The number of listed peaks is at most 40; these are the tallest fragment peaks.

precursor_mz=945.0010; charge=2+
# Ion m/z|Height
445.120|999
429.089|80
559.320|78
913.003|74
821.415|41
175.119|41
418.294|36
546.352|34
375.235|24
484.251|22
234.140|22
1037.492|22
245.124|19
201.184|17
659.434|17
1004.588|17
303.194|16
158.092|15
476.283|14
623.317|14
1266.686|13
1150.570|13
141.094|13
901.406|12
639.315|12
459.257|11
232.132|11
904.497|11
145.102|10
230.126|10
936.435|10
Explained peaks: y1 +R at 175.119 | y3 +LS at 375.235 | y4 +T at 476.283 | y5 +M(diox) at 639.315 | y7 +FD at 901.406 | b1 +(itraq8)-L at 418.294 | b2 +Q at 546.352 | b3 +I at 659.434 | y1-NH3 at 158.092 | y2-NH3 at 245.124 | y4-NH3 at 459.257
Leading candidate: (itraq8)-LQIITDFDM(diox)TLSR
Assignment confidence: 0.40
Neutral mass: 1887.987 Da

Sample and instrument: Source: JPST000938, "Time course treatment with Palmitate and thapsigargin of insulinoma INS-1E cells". organism=Rattus rattus. Protein digestion was performed with trypsin. Recorded with HCD fragmentation (instrument: LTQ Orbitrap Velos).